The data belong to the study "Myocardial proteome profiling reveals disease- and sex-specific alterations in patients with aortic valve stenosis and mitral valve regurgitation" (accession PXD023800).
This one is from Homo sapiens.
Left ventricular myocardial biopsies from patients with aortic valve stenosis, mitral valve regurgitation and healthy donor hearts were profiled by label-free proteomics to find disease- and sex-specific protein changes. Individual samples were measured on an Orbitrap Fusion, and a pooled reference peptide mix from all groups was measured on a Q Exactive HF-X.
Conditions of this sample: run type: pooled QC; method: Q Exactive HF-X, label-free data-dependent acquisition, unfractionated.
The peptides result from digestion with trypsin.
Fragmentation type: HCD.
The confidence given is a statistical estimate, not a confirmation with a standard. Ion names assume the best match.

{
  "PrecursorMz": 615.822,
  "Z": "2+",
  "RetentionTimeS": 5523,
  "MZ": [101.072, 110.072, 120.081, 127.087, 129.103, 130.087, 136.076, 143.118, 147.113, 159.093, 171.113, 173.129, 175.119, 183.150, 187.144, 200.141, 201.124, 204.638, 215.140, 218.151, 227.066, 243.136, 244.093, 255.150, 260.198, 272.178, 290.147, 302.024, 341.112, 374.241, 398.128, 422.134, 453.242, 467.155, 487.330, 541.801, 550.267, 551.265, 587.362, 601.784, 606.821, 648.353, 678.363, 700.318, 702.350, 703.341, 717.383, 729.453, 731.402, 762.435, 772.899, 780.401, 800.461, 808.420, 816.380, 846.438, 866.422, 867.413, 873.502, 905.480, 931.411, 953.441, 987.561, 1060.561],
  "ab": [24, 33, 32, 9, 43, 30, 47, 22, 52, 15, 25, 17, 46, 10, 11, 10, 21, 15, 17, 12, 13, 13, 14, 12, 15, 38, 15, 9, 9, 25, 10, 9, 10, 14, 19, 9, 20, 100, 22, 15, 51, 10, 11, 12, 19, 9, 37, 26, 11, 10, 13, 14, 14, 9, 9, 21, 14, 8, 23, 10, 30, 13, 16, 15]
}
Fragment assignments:
101.072	a1
129.103	y1-H2O
130.087	y1-NH3
147.113	y1
227.066	b2-NH3
244.093	b2
260.198	y2
341.112	b3-NH3
374.241	y3
398.128	b4-NH3
487.330	y4
606.821	p-H2O 2+
729.453	y6
873.502	y8
953.441	b9-H2O
Candidate sequences:
#1 QDNGSIEINIK (almost certain)
Formula: C51H87N15O20
Calculated mass: 1229.6252 Da
Source protein: LIM and calponin homology domains-containing protein 1 (LIMCH1, Q9UPQ0)
Measured neutral mass: 1229.629 Da
Order taken from the database: Q1-D2, G4-S5, I6-E7